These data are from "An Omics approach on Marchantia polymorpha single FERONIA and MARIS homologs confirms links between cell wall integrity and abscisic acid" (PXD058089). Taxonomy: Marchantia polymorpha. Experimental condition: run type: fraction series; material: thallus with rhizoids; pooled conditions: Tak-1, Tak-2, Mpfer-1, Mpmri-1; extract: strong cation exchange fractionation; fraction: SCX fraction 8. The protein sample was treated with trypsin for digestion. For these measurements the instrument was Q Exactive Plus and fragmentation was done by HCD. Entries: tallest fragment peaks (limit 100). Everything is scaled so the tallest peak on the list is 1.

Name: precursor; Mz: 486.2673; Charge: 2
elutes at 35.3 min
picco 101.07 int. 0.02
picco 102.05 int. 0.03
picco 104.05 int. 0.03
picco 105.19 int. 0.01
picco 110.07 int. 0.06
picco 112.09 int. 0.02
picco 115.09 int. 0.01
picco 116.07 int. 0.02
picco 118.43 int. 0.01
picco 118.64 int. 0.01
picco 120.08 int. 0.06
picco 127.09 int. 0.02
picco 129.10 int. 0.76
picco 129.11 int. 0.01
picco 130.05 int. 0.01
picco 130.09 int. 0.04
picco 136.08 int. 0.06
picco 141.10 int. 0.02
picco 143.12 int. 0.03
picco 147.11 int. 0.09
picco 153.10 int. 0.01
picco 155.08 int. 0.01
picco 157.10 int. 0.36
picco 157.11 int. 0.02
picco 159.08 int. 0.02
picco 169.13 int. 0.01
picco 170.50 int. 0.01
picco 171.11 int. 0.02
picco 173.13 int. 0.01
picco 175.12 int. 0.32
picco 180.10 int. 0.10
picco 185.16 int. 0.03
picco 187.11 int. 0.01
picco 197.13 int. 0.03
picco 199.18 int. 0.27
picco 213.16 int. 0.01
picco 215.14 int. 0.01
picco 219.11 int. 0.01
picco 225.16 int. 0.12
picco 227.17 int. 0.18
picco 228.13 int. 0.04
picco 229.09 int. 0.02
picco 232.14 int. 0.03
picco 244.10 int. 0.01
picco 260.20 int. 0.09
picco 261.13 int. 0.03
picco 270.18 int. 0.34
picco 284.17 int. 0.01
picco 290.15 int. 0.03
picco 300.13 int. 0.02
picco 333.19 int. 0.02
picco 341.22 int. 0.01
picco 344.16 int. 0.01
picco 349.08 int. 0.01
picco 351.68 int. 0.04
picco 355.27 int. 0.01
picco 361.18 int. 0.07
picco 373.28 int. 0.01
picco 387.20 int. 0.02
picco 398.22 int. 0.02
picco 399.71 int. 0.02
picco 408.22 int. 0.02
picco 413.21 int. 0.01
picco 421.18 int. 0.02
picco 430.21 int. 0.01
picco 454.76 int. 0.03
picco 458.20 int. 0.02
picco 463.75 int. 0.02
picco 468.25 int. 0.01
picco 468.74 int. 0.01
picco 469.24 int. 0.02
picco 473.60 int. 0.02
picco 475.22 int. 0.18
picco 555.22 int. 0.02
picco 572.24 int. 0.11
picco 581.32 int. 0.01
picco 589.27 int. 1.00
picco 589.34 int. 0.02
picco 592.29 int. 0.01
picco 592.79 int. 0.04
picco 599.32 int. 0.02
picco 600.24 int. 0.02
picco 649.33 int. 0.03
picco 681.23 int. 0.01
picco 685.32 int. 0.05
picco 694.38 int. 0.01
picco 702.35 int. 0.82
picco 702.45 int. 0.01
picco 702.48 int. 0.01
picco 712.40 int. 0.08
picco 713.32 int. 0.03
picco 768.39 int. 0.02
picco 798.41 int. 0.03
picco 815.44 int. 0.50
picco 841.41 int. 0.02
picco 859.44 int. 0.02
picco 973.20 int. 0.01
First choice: GVLLNNADR - 0.99
Modifications: none; Chemical formula: C40H70N14O14; Bond coverage: 7 of 8; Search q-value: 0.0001; Protein match: heme oxygenase (biliverdin-producing) (AXG93_1660s1130, A0A176VTB3); Residues: 94-102; Organism: Marchantia polymorpha
Ions assigned: 112.09 imm. R-NH3, 129.10 a(2), 157.10 b(2), 157.11 y(1)-H2O, 175.12 y(1), 185.16 internal VL-CO, 199.18 internal LL-CO, 213.16 internal VL, 227.17 internal LL, 228.13 internal LN, 229.09 internal NN, 270.18 b(3), 290.15 y(2), 300.13 internal NNA, 341.22 internal LLN, 344.16 y(3)-NH3, 351.68 y(6)++, 361.18 y(3), 399.71 y(7)-NH3++, 408.22 y(7)++, 413.21 internal LNNA, 458.20 y(4)-NH3, 475.22 y(4), 572.24 y(5)-NH3, 589.27 y(5), 685.32 y(6)-NH3, 702.35 y(6), 798.41 y(7)-NH3, 815.44 y(7)